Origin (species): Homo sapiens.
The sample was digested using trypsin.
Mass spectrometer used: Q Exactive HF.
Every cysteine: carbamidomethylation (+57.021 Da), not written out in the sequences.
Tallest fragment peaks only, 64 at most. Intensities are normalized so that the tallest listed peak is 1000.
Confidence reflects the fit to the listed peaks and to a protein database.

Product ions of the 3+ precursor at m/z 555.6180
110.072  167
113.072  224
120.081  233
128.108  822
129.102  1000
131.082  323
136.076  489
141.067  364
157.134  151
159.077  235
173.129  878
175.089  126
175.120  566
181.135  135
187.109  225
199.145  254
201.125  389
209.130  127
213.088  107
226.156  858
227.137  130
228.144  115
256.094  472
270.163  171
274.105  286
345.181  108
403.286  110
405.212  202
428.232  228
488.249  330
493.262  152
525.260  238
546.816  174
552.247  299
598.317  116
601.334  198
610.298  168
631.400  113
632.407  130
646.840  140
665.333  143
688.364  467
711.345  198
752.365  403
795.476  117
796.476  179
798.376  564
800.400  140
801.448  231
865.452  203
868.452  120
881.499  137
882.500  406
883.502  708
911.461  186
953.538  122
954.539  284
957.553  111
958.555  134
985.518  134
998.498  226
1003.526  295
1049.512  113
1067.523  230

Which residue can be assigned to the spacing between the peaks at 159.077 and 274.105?
Difference 115.028, in line with aspartate (D) (residue mass 115.027).

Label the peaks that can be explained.
ion	m/z
a2	131.082
b2-H2O	141.067
b2	159.077
y1	175.120
b3-H2O	256.094
b3	274.105
y3	405.212
int. PKW[Oxidation]	428.232
y4-CH4SO	488.249
y8-H2O 2+	525.260
y4	552.247
b6	598.317
y5-CH4SO	601.334
y10 2+	646.840
y5	665.333
y6-CH4SO	688.364
y6	752.365
b7	800.400
y7-CH4SO	801.448
y7	865.452
y8-CH4SO	1003.526
y8-H2O	1049.512
y8	1067.523

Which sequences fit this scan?
GTDVPKW[Oxidation]ISIM[Oxidation]TER - high